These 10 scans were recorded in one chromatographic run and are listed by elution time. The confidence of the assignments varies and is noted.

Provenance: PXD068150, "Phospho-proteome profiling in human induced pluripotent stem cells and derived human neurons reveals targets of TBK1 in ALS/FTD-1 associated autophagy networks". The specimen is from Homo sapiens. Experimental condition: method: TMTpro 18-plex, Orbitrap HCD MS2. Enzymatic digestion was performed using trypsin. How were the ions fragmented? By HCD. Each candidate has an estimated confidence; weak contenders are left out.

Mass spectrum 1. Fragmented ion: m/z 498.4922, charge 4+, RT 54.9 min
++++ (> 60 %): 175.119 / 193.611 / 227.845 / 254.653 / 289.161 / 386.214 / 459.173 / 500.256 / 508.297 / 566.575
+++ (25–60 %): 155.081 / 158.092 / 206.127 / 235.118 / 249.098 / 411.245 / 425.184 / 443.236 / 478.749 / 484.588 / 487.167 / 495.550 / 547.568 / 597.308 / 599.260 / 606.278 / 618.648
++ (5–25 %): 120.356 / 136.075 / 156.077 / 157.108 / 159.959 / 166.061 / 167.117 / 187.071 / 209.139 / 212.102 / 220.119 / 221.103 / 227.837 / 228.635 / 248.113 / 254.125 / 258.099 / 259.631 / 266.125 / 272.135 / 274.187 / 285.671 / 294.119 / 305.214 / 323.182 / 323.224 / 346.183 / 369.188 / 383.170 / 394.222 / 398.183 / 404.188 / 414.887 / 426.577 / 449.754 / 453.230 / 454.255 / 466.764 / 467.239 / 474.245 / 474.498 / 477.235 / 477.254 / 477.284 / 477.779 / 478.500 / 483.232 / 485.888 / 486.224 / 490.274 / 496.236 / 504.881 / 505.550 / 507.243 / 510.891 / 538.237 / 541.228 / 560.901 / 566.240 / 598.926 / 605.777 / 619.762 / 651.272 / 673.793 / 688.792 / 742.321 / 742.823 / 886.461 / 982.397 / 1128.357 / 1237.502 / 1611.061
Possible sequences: {"[TMTpro]-GRS[Phospho]PRS[Phospho]PSGHPHVR": "85%", "other": "15%"}
Mods: a TMTpro tag on the N-terminus, phosphorylation on S3 and phosphorylation on S6
Calculated monoisotopic mass: 1989.9372 Da
Bond coverage: 6 of 13
From protein: Palladin (PALLD, Q8WX93)
Species: Homo sapiens
Peak labels: {"175.119": "y1 +R", "274.187": "y2 +V", "411.245": "y3 +H", "206.127": "y3^2", "508.297": "y4 +P", "254.653": "y4^2", "323.182": "y5^2 +H", "886.461": "y8 +PSG", "673.793": "b9^2", "742.321": "b10^2 +H", "606.278": "b13^3 +PHV", "157.108": "y1-H2O", "158.092": "y1-NH3", "394.222": "y3-NH3", "305.214": "tag ion", "742.823": "b10^2 13C"}

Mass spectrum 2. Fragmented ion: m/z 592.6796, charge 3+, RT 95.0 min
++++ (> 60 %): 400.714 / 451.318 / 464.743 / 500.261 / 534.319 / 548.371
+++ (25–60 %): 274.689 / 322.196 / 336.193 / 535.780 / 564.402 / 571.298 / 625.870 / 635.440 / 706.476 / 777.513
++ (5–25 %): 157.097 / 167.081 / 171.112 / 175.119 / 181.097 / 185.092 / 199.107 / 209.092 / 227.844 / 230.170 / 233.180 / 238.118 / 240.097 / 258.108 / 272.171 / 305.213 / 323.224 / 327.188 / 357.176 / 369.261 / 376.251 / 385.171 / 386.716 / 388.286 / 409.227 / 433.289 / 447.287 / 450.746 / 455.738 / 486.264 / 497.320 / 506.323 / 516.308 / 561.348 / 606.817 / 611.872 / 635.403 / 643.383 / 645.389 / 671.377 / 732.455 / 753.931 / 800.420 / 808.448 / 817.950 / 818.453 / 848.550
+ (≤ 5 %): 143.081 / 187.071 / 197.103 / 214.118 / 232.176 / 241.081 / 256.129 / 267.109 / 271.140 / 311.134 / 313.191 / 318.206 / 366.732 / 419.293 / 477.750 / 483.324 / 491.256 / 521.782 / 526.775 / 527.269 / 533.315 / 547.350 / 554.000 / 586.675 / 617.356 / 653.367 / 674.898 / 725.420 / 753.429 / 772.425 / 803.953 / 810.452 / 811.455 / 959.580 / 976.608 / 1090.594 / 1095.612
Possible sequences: {"[TMTpro]-AASHEQAAAALK[TMTpro]": "99%"}
Mods: a TMTpro tag on the N-terminus and a TMTpro tag on K12
Calculated monoisotopic mass: 1775.0187 Da
Bond coverage: 11 of 11
From protein: Disks large homolog 1 (DLG1, Q12959)
Species: Homo sapiens
Peak labels: {"451.318": "y1 +K[TMTpro]", "564.402": "y2 +L", "635.440": "y3 +A", "706.476": "y4 +A", "777.513": "y5 +A", "848.550": "y6 +A", "976.608": "y7 +Q", "376.251": "b1 +[TMTpro]-A", "447.287": "b2 +A", "534.319": "b3 +S", "671.377": "b4 +H", "336.193": "b4^2", "800.420": "b5 +E", "400.714": "b5^2", "464.743": "b6^2 +Q", "500.261": "b7^2 +A", "535.780": "b8^2 +A", "571.298": "b9^2 +A", "606.817": "b10^2 +A", "959.580": "y7-NH3", "516.308": "b3-H2O", "653.367": "b4-H2O", "327.188": "b4-H2O^2", "455.738": "b6-H2O^2", "491.256": "b7-H2O^2", "526.775": "b8-H2O^2", "527.269": "b8-NH3^2", "419.293": "a2", "506.323": "a3", "643.383": "a4", "772.425": "a5", "586.675": "parent-H2O^3", "143.081": "int. AA", "214.118": "int. AAA", "240.097": "int. EQ-H2O", "258.108": "int. EQ", "267.109": "int. HE", "271.140": "int. QAA", "305.213": "tag ion"}

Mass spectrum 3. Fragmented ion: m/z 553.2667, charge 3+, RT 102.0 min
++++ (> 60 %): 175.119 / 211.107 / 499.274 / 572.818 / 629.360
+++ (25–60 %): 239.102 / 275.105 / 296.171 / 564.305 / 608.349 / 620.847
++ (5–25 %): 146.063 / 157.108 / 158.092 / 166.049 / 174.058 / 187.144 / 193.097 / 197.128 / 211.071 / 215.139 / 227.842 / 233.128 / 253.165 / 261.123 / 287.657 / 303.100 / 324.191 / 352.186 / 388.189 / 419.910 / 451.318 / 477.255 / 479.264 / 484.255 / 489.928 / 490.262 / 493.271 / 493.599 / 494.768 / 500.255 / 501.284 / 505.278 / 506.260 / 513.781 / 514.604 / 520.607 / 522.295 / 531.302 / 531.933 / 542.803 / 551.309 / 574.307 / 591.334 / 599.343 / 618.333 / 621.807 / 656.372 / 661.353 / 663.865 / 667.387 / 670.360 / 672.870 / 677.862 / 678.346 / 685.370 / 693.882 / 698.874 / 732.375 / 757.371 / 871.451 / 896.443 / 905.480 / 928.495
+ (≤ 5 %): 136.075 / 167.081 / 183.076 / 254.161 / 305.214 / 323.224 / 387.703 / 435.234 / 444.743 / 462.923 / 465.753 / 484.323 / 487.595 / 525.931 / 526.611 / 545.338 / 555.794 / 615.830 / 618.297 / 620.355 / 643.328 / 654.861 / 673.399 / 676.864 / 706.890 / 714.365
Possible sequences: {"[Acetyl]-MEITIRNS[Phospho]PYRR": "99%"}
Mods: acetylation on the N-terminus and phosphorylation on S8
Calculated monoisotopic mass: 1656.7807 Da
Bond coverage: 5 of 11
Peak labels: {"175.119": "y1 +R", "591.334": "y4 +PYR", "296.171": "y4^2", "621.807": "y9^2", "678.346": "y10^2 +I", "174.058": "b1 +[Acetyl]-M", "303.100": "b2 +E", "157.108": "y1-H2O", "158.092": "y1-NH3", "477.255": "y3-NH3", "574.307": "y4-NH3", "287.657": "y4-NH3^2", "387.703": "y6-H3PO4^2", "465.753": "y7-H3PO4^2", "522.295": "y8-H3PO4^2", "572.818": "y9-H3PO4^2", "629.360": "y10-H3PO4^2", "693.882": "y11-H3PO4^2", "146.063": "a1", "275.105": "a2", "388.189": "a3", "520.607": "parent-H3PO4^3", "484.323": "int. ITIR", "136.075": "imm(Y)"}

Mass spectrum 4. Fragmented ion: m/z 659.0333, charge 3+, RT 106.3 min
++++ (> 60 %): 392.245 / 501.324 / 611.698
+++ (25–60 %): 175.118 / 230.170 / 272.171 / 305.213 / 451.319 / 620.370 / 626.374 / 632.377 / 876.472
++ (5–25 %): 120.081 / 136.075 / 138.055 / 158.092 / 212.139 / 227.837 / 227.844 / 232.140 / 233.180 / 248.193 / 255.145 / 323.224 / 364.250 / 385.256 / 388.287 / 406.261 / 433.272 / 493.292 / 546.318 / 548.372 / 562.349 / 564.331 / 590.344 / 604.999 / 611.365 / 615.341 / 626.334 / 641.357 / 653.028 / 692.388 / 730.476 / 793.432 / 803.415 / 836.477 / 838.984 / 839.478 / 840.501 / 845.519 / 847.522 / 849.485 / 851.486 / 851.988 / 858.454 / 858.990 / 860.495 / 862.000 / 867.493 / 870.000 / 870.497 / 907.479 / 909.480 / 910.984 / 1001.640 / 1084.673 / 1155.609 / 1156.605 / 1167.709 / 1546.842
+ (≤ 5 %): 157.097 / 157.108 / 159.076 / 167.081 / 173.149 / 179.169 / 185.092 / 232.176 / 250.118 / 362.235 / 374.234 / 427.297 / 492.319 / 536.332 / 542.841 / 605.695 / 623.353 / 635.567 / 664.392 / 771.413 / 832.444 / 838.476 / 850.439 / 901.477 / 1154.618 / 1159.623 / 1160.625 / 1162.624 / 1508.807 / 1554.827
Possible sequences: {"[TMTpro]-TSAQTT[Phospho]PSK[TMTpro]IPR": "99%"}
Mods: a TMTpro tag on the N-terminus, phosphorylation on T6 and a TMTpro tag on K9
Calculated monoisotopic mass: 1974.0796 Da
Bond coverage: 9 of 11
From protein: Centrosomal protein 43 (CEP43, O95684)
Species: Homo sapiens
Peak labels: {"175.118": "y1 +R", "272.171": "y2 +P", "385.256": "y3 +I", "1001.640": "y6 +PSK[TMTpro]", "501.324": "y6^2", "406.261": "b1 +[TMTpro]-T", "493.292": "b2 +S", "564.331": "b3 +A", "692.388": "b4 +Q", "793.432": "b5 +T", "157.108": "y1-H2O", "158.092": "y1-NH3", "255.145": "y2-NH3", "492.319": "y6-H2O^2", "1084.673": "y7-H3PO4", "542.841": "y7-H3PO4^2", "546.318": "b3-H2O", "876.472": "b6-H3PO4", "536.332": "a3", "664.392": "a4", "626.374": "parent-H3PO4^3", "653.028": "parent-H2O^3", "730.476": "int. PSK[TMTpro]I", "305.213": "tag ion"}

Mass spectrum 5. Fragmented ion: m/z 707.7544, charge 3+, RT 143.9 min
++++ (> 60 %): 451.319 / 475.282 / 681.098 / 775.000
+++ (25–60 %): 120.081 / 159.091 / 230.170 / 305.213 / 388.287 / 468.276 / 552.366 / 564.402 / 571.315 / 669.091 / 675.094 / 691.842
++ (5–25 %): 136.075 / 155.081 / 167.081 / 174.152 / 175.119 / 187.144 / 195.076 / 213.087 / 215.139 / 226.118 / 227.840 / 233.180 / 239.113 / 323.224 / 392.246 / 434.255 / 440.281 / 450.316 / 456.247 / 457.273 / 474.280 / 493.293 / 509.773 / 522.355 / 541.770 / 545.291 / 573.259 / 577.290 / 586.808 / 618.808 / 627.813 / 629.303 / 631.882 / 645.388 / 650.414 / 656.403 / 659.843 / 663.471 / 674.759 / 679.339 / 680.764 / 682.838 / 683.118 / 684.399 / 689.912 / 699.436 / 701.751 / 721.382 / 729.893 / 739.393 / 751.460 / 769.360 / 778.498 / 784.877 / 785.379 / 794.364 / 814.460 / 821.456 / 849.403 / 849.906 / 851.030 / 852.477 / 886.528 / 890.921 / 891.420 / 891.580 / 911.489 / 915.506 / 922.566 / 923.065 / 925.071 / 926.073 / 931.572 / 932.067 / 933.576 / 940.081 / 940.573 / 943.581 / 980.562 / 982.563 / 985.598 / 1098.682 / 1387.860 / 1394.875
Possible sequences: {"[TMTpro]-ST[Phospho]PQK[TMTpro]LDVIK[TMTpro]": "99%"}
Mods: a TMTpro tag on the N-terminus, phosphorylation on T2, a TMTpro tag on K5 and a TMTpro tag on K10
Calculated monoisotopic mass: 2120.2428 Da
Bond coverage: 7 of 9
From protein: Serine/threonine-protein kinase Nek9 (NEK9, Q8TD19)
Species: Homo sapiens
Peak labels: {"451.319": "y1 +K[TMTpro]", "564.402": "y2 +I", "663.471": "y3 +V", "778.498": "y4 +D", "891.580": "y5 +L", "775.000": "y8^2 +PQK[TMTpro]", "392.246": "b1 +[TMTpro]-S", "573.259": "b2 +T[Phospho]", "729.893": "b7^2", "475.282": "b2-H3PO4", "721.382": "b7-NH3^2", "675.094": "parent-H3PO4^3", "701.751": "parent-H2O^3", "886.528": "int. PQK[TMTpro]LD", "985.598": "int. PQK[TMTpro]LDV", "305.213": "tag ion"}

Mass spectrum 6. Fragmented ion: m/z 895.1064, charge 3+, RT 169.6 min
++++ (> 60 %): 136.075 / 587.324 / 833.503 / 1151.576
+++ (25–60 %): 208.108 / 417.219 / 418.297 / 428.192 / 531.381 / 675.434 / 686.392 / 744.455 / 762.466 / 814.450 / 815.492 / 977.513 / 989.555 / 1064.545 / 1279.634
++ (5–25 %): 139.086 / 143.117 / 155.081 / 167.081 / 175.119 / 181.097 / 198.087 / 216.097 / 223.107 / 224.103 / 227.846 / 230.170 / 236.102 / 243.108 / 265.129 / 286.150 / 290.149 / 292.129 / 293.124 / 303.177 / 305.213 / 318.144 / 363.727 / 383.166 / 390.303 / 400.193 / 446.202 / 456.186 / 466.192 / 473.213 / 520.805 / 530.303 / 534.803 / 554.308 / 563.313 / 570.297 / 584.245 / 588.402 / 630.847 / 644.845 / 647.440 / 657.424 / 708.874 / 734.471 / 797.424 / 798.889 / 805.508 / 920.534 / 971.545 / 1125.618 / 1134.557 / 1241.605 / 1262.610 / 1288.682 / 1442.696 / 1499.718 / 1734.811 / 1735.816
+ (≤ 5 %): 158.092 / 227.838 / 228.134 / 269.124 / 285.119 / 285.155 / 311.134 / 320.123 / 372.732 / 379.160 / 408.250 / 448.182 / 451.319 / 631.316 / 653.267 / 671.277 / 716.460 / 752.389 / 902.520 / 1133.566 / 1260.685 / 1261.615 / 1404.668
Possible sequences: {"[TMTpro]-LLGSSASS[Phospho]PGYQSSYQVGINQR": "98%"}
Mods: a TMTpro tag on the N-terminus and phosphorylation on S8
Calculated monoisotopic mass: 2682.2975 Da
Bond coverage: 21 of 21
From protein: CTTNBP2 N-terminal-like protein (CTTNBP2NL, Q9P2B4)
Species: Homo sapiens
Peak labels: {"175.119": "y1 +R", "303.177": "y2 +Q", "417.219": "y3 +N", "530.303": "y4 +I", "587.324": "y5 +G", "686.392": "y6 +V", "814.450": "y7 +Q", "977.513": "y8 +Y", "1064.545": "y9 +S", "1151.576": "y10 +S", "1279.634": "y11 +Q", "1442.696": "y12 +Y", "1499.718": "y13 +G", "798.889": "y14^2 +P", "418.297": "b1 +[TMTpro]-L", "531.381": "b2 +L", "588.402": "b3 +G", "675.434": "b4 +S", "762.466": "b5 +S", "833.503": "b6 +A", "920.534": "b7 +S", "1241.605": "b10 +S[Phospho]PG", "1404.668": "b11 +Y", "158.092": "y1-NH3", "286.150": "y2-NH3", "400.193": "y3-NH3", "570.297": "y5-NH3", "797.424": "y7-NH3", "1133.566": "y10-H2O", "1134.557": "y10-NH3", "1261.615": "y11-H2O", "1262.610": "y11-NH3", "631.316": "y11-H2O^2", "657.424": "b4-H2O", "744.455": "b5-H2O", "815.492": "b6-H2O", "902.520": "b7-H2O", "989.555": "b8-H3PO4", "390.303": "a1", "647.440": "a4", "734.471": "a5", "805.508": "a6", "155.081": "int. PG", "198.087": "int. QS-H2O", "216.097": "int. QS", "228.134": "int. QV", "243.108": "int. NQ", "285.155": "int. QVG", "292.129": "int. YQ", "318.144": "int. PGY", "379.160": "int. YQS", "446.202": "int. PGYQ", "466.192": "int. YQSS", "136.075": "imm(Y)", "305.213": "tag ion"}

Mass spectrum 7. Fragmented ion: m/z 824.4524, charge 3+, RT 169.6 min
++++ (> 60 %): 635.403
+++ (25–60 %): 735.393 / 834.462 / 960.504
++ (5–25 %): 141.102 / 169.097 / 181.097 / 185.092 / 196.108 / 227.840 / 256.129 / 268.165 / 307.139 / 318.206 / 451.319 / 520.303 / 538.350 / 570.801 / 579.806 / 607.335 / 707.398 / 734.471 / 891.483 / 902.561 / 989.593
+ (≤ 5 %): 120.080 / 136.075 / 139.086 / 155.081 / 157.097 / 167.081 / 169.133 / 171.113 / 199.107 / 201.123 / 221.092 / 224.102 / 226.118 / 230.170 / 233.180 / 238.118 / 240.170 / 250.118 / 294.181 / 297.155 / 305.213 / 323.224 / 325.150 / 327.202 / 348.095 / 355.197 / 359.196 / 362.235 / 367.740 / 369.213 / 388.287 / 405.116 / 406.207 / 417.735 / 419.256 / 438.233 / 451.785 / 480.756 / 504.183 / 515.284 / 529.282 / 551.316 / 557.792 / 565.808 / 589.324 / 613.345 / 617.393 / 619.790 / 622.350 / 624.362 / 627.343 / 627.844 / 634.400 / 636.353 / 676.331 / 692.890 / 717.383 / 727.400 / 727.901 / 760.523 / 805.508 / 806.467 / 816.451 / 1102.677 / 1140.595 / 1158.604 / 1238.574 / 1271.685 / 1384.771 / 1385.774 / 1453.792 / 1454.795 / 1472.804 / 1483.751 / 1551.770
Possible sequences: {"[TMTpro]-GGTSQVGS[Phospho]PTLLSPAVPSK[TMTpro]": "99%"}
Mods: a TMTpro tag on the N-terminus, phosphorylation on S8 and a TMTpro tag on K19
Calculated monoisotopic mass: 2470.3330 Da
Bond coverage: 15 of 18
From protein: Structure-specific endonuclease subunit SLX4 (SLX4, Q8IY92)
Species: Homo sapiens
Peak labels: {"451.319": "y1 +K[TMTpro]", "538.350": "y2 +S", "635.403": "y3 +P", "318.206": "y3^2", "734.471": "y4 +V", "367.740": "y4^2", "805.508": "y5 +A", "902.561": "y6 +P", "451.785": "y6^2", "989.593": "y7 +S", "1102.677": "y8 +L", "362.235": "b1 +[TMTpro]-G", "419.256": "b2 +G", "520.303": "b3 +T", "607.335": "b4 +S", "735.393": "b5 +Q", "834.462": "b6 +V", "891.483": "b7 +G", "617.393": "y3-H2O", "589.324": "b4-H2O", "717.383": "b5-H2O", "816.451": "b6-H2O", "960.504": "b8-H3PO4", "1158.604": "b10-H3PO4", "1238.574": "b10-H2O", "1271.685": "b11-H3PO4", "1384.771": "b12-H3PO4", "1551.770": "b13-H2O", "707.398": "a5", "806.467": "a6", "141.102": "int. PA-CO", "157.097": "int. VG", "167.081": "int. SP-H2O", "169.097": "int. PA", "171.113": "int. AV", "181.097": "int. PT-H2O", "185.092": "int. SP", "199.107": "int. PT", "201.123": "int. LS", "238.118": "int. SPA-H2O", "256.129": "int. SPA", "268.165": "int. PAV", "355.197": "int. SPAV", "369.213": "int. LSPA", "305.213": "tag ion", "1385.774": "b12-H3PO4 13C"}

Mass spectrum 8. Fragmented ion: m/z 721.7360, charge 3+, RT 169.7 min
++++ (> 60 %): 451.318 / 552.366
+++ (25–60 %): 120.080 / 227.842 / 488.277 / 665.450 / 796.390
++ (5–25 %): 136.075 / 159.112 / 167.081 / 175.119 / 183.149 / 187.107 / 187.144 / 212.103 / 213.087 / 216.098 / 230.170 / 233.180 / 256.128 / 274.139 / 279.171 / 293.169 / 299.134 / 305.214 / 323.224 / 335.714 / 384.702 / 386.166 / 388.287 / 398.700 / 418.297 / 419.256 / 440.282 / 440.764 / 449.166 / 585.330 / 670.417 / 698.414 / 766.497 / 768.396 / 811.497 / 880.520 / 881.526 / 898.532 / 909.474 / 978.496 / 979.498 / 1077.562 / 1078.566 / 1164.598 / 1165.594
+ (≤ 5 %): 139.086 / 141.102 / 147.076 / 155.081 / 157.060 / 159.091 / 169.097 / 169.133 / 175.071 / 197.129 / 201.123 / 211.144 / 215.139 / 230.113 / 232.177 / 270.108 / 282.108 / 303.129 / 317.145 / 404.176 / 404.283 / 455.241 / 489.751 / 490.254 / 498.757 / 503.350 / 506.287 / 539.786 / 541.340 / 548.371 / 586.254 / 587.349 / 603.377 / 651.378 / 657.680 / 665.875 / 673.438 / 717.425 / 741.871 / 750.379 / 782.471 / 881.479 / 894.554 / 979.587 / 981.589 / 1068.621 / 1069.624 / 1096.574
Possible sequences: {"[TMTpro]-NS[Phospho]PLLSVSSQTITK[TMTpro]": "99%"}
Mods: a TMTpro tag on the N-terminus, phosphorylation on S2 and a TMTpro tag on K14
Calculated monoisotopic mass: 2162.1845 Da
Bond coverage: 11 of 13
From protein: RING finger protein 214 (RNF214, Q8ND24)
Species: Homo sapiens
Peak labels: {"451.318": "y1 +K[TMTpro]", "552.366": "y2 +T", "665.450": "y3 +I", "766.497": "y4 +T", "894.554": "y5 +Q", "981.589": "y6 +S", "1068.621": "y7 +S", "419.256": "b1 +[TMTpro]-N", "586.254": "b2 +S[Phospho]", "796.390": "b4 +PL", "909.474": "b5 +L", "488.277": "b2-H3PO4", "585.330": "b3-H3PO4", "698.414": "b4-H3PO4", "811.497": "b5-H3PO4", "898.532": "b6-H3PO4", "978.496": "b6-H2O", "1077.562": "b7-H2O", "1164.598": "b8-H2O", "768.396": "a4", "881.479": "a5", "147.076": "int. SS-CO", "157.060": "int. SS-H2O", "159.112": "int. SV-CO", "169.097": "int. SV-H2O", "175.071": "int. SS", "183.149": "int. PL-CO", "187.107": "int. SV", "187.144": "int. TI-CO", "197.129": "int. TI-H2O", "201.123": "int. LS", "211.144": "int. PL", "212.103": "int. QT-H2O", "215.139": "int. TI", "216.098": "int. SQ", "230.113": "int. QT", "256.128": "int. SVS-H2O", "274.139": "int. SVS", "299.134": "int. SQT-H2O", "303.129": "int. SSQ", "317.145": "int. SQT", "404.176": "int. SSQT", "305.214": "tag ion", "979.498": "b6-H2O 13C", "1069.624": "y7 13C", "1078.566": "b7-H2O 13C", "1165.594": "b8-H2O 13C"}

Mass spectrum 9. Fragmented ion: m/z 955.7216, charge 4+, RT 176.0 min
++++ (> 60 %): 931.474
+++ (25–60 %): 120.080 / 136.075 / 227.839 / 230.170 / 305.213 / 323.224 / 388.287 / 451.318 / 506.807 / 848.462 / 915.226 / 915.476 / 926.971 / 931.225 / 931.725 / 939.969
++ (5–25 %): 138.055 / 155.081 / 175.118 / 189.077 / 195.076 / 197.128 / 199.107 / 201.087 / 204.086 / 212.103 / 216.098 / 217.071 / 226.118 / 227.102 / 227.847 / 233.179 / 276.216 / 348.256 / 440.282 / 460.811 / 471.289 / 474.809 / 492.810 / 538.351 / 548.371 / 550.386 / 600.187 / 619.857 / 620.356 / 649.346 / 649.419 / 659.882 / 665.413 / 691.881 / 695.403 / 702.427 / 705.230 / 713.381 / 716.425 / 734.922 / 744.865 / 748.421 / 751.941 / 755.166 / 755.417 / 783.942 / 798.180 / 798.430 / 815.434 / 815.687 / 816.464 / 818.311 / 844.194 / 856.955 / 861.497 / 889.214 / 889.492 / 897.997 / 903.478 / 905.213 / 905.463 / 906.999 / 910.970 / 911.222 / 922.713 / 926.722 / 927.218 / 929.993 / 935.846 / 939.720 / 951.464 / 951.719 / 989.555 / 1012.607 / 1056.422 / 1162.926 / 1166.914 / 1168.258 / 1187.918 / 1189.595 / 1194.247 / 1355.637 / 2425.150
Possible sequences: {"[TMTpro]-K[TMTpro]M[Oxidation]GAPESGLAEYLFDK[TMTpro]HTLGDS[Phospho]DNES": "80%", "[TMTpro]-K[TMTpro]M[Oxidation]GAPESGLAEYLFDK[TMTpro]HT[Phospho]LGDSDNES": "5%", "other": "15%"}
Localization is not certain.
From protein: Ferritin heavy chain (FTH1, P02794)
Species: Homo sapiens
Peak labels (top candidate): {"471.289": "b3^2 +[TMTpro]-K[TMTpro]M[Oxidation]G", "1012.607": "b4 +A", "506.807": "b4^2", "619.857": "b6^2 +PE", "691.881": "b8^2 +SG", "748.421": "b9^2 +L", "783.942": "b10^2 +A", "848.462": "b11^2 +E", "929.993": "b12^2 +Y", "889.492": "b16^3", "705.230": "y7-H3PO4", "818.311": "y8-H3PO4", "1056.422": "y10-H3PO4", "744.865": "y11-H3PO4^2", "1355.637": "y22-H3PO4^2", "931.225": "parent-H3PO4^4", "939.720": "parent-CH4SO^4", "951.464": "parent-NH3^4", "226.118": "int. GAP", "695.403": "int. FDK[TMTpro]", "120.080": "imm(F)", "136.075": "imm(Y)", "305.213": "tag ion", "620.356": "b6^2 13C", "931.474": "parent-H3PO4^4 13C", "931.725": "parent-H3PO4^4 13C2", "939.969": "parent-CH4SO^4 13C", "951.719": "parent-NH3^4 13C"}

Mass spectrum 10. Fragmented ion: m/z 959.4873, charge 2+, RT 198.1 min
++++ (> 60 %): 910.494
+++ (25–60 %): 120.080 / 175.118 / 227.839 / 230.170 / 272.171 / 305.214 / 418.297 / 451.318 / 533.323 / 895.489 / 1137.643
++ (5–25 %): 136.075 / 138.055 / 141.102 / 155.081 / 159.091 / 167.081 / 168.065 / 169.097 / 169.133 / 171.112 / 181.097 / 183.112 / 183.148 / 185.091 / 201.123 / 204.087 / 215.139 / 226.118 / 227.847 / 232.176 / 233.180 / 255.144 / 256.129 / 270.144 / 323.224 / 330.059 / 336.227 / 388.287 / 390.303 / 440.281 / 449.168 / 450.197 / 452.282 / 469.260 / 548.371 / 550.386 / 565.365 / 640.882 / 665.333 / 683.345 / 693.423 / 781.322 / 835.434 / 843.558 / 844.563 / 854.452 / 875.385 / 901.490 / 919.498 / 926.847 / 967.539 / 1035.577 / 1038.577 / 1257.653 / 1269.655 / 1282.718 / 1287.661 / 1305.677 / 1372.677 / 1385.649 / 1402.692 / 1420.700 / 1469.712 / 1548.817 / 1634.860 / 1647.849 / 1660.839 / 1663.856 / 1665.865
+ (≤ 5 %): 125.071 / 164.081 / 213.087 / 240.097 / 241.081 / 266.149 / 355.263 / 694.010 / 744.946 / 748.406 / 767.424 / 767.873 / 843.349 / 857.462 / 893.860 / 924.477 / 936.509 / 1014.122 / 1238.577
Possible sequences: {"[TMTpro]-IDFSSIAVPGTSS[Phospho]PR": "90%", "[TMTpro]-IDFSSIAVPGTS[Phospho]SPR": "5%"}
Localization is not certain.
Mods: a TMTpro tag on the N-terminus and phosphorylation on S13
Calculated monoisotopic mass: 1916.9569 Da
Bond coverage: 10 of 14
From protein: Protein DDI1 homolog 2 (DDI2, Q5TDH0)
Species: Homo sapiens
Peak labels (top candidate): {"175.118": "y1 +R", "272.171": "y2 +P", "781.322": "y7", "1238.577": "y12", "1385.649": "y13 +F", "418.297": "b1 +[TMTpro]-I", "533.323": "b2 +D", "767.424": "b4 +FS", "854.452": "b5 +S", "967.539": "b6 +I", "1038.577": "b7 +A", "1137.643": "b8 +V", "255.144": "y2-NH3", "683.345": "y7-H3PO4", "1287.661": "y13-H3PO4", "1402.692": "y14-H3PO4", "1548.817": "b13-H3PO4", "390.303": "a1", "910.494": "parent-H3PO4^2", "256.129": "int. PGT", "120.080": "imm(F)", "305.214": "tag ion"}